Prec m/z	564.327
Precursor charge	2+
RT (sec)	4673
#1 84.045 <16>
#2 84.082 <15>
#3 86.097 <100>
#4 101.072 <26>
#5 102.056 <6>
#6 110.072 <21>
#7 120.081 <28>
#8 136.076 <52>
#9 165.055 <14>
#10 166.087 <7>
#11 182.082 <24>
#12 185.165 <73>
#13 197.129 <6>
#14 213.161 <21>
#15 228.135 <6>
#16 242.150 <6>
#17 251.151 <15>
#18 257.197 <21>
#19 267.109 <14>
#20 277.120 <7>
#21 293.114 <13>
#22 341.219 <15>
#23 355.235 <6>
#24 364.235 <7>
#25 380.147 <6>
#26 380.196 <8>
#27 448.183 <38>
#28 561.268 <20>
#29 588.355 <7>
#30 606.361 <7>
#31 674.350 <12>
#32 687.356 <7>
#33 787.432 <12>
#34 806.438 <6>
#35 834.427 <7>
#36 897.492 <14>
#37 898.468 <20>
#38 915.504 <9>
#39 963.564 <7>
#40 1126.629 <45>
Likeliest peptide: LVQLILHEY, probability 99%
Modifications: none; Intensity explained: 74%; Backbone bonds with an ion: 6 of 8; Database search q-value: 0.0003; Source protein: Developmentally-regulated GTP-binding protein 2 (DRG2, P55039); Position in protein: 202-210; Species: Homo sapiens; Neutral mass: 1126.639 Da; Residues whose order the peaks leave open: L1-V2, H7-E8
Assignments:
* 84.045 = immonium E-H2O
* 86.097 = immonium L/I
* 101.072 = immonium Q
* 102.056 = immonium E
* 110.072 = immonium H
* 136.076 = immonium Y
* 182.082 = y1
* 185.165 = a2
* 213.161 = b2
* 228.135 = int. VQ
* 242.150 = int. QL
* 251.151 = int. LH
* 267.109 = int. HE
* 293.114 = y2-H2O
* 341.219 = b3
* 355.235 = int. QLI
* 364.235 = int. ILH
* 380.196 = int. LHE
* 448.183 = y3
* 561.268 = y4
* 674.350 = y5
* 787.432 = y6
* 897.492 = y7-H2O
* 898.468 = y7-NH3
* 915.504 = y7

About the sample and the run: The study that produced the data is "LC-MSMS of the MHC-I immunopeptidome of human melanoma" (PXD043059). The sample material stems from Homo sapiens. The workflow contained no protease digestion step. Instrument = orbitrap.